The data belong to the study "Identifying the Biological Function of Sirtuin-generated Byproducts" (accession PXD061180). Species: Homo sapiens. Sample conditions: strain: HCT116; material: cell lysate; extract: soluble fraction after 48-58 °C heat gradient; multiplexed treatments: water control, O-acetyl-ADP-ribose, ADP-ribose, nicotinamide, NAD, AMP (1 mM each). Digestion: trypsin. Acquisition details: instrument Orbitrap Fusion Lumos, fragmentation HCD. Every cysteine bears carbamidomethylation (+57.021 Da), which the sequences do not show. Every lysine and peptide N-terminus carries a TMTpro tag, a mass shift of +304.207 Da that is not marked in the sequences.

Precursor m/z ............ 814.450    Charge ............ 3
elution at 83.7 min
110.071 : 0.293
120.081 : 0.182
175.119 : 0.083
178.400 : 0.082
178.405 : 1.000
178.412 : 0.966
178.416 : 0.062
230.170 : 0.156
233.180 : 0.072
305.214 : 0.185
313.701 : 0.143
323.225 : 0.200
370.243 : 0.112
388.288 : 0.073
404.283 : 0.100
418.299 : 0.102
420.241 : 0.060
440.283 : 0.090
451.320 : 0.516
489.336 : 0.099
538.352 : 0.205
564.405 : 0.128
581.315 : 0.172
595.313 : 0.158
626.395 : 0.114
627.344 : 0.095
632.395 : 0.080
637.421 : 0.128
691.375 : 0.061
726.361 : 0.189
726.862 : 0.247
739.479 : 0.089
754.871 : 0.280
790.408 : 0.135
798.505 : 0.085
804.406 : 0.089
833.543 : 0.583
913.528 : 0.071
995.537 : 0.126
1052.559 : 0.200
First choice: LAHLVGDQDQFDSFLK
Match confidence: very strong
Modifications: only the fixed ones | Monoisotopic mass: 2440.3248 Da | Source protein: Aminopeptidase B (RNPEP, Q9H4A4) | Location: 424-439 | Taxon: Homo sapiens | Termini: one end was not made by the enzyme | Residues the ladder does not order: V5-D9, S13-F14
Fragment matches: 451.320 = y1; 564.405 = y2; 798.505 = y4; 913.528 = y5; 418.299 = b1; 489.336 = b2; 626.395 = b3; 313.701 = b3^2; 739.479 = b4; 370.243 = b4^2; 627.344 = b9^2; 691.375 = b10^2; 110.071 = imm H; 120.081 = imm F; 305.214 = whole tag